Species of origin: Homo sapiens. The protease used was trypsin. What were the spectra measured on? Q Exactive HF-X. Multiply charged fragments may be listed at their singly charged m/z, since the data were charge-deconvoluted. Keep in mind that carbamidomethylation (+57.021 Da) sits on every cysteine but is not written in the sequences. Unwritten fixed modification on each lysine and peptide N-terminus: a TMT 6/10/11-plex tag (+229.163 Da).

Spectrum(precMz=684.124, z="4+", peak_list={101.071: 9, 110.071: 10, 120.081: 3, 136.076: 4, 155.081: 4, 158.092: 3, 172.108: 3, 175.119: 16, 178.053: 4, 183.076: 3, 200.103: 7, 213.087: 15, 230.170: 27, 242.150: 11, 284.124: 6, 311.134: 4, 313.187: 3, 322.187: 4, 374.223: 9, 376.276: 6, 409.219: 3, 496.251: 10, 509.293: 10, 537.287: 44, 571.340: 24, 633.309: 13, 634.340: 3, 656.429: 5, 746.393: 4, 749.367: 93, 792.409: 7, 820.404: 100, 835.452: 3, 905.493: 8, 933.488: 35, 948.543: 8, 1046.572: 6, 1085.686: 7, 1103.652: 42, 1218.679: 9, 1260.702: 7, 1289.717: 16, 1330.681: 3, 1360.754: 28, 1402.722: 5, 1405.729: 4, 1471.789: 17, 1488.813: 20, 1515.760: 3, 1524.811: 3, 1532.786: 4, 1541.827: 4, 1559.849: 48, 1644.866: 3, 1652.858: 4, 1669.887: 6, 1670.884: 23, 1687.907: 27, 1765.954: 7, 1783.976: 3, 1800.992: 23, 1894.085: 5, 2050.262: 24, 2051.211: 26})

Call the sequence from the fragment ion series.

At charge 4+, a precursor m/z of 684.124 gives a neutral mass of 2732.467 Da.

In the y series, reading runs from the C-terminus and begins at water plus a proton (19.018):
y1 175.119: +156.101 = R
y2 322.187: +147.068 = F
y3 409.219: +87.032 = S
y4 496.251: +87.032 = S
y5 633.309: +137.058 = H
y6 746.393: +113.084 = L/I
y7 1103.652: +357.259 = K(+229.16)
y8 1218.679: +115.027 = D
y9 1289.717: +71.038 = A
y10 1360.754: +71.037 = A
y11 1488.813: +128.059 = Q
y12 1559.849: +71.036 = A
y13 1687.907: +128.058 = Q
y14 1800.992: +113.085 = L/I
From the end of the y ladder to the whole peptide (MH+): 932.48 = a gap, not read here

b ions read from the N-terminal end; the starting point is a proton (1.007):
b2 374.223: +373.216 = possibly G + S, after taking off the terminal +229.16 (order not shown)
b3 537.287: +163.064 = Y
b4 634.340: +97.053 = P
b5 749.367: +115.027 = D
b6 820.404: +71.037 = A
b7 933.488: +113.084 = L/I
b8 1046.572: +113.084 = L/I

The steps fix [373.216]YPDALLQAQAADKLHSSFR, where a mass stands for residues that they leave open. I and L are not distinguished.

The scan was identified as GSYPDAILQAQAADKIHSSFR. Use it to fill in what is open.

Gap 373.216 -> [TMT6plex]-GS (373.216)
Peptide mass: 2732.465 Da (calculated).

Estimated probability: 99%
Explained peaks:
m/z 101.071: Q immonium
m/z 110.071: H immonium
m/z 120.081: F immonium
m/z 136.076: Y immonium
m/z 158.092: y_1-NH3+
m/z 172.108: int QA-CO
m/z 175.119: y_1+
m/z 200.103: int QA
m/z 213.087: int PD
m/z 230.170: whole tag
m/z 242.150: int LQ
m/z 284.124: int PDA
m/z 313.187: int LQA
m/z 322.187: y_2+
m/z 374.223: b_2+
m/z 409.219: y_3+
m/z 496.251: y_4+
m/z 509.293: a_3+
m/z 537.287: b_3+
m/z 633.309: y_5+
m/z 634.340: b_4+
m/z 746.393: y_6+
m/z 749.367: b_5+
m/z 792.409: a_6+
m/z 820.404: b_6+
m/z 835.452: y_13-H2O++
m/z 905.493: a_7+
m/z 933.488: b_7+
m/z 948.543: y_15-H2O++
m/z 1046.572: b_8+
m/z 1103.652: y_7+
m/z 1218.679: y_8+
m/z 1289.717: y_9+
m/z 1360.754: y_10+
m/z 1471.789: y_11-NH3+
m/z 1488.813: y_11+
m/z 1541.827: y_12-H2O+
m/z 1559.849: y_12+
m/z 1669.887: y_13-H2O+
m/z 1670.884: y_13-NH3+
m/z 1687.907: y_13+
m/z 1783.976: y_14-NH3+
m/z 1800.992: y_14+